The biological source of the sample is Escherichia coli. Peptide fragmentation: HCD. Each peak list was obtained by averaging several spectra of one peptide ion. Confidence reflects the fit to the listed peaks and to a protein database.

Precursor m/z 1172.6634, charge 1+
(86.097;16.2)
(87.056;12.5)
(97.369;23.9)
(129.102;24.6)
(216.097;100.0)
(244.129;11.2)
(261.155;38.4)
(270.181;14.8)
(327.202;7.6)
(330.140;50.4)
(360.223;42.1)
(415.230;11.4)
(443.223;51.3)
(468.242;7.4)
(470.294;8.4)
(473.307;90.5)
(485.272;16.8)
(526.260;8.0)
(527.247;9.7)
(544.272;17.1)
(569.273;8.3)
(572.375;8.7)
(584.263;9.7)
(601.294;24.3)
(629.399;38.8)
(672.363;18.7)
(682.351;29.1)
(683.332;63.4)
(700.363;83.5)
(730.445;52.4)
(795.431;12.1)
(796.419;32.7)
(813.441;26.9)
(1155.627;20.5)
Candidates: {"NTNITGVIVNK": "very high, 99%"}
PTMs: none
Theoretical neutral mass: 1171.6561 Da
Share of listed intensity explained: 92%
Bonds covered: 8 of 10
Source protein: Phosphate acetyltransferase (pta, P0A9M8)
Position in protein: 164-174
Species: Escherichia coli
Stretches of unproven order: N1-T2, N10-K11
Assignments: immonium L/I = 86.097, a1 = 87.056, y1-H2O = 129.102, b2 = 216.097, y2 = 261.155, int(GVI) = 270.181, int(IVN) = 327.202, b3 = 330.140, y3 = 360.223, a4 = 415.230, b4 = 443.223, y4 = 473.307, b5-H2O = 526.260, b5-NH3 = 527.247, b5 = 544.272, y5 = 572.375, b6-NH3 = 584.263, b6 = 601.294, y6 = 629.399, a7 = 672.363, b7-H2O = 682.351, b7-NH3 = 683.332, b7 = 700.363, y7 = 730.445, b8-H2O = 795.431, b8-NH3 = 796.419, b8 = 813.441, precursor-NH3 = 1155.627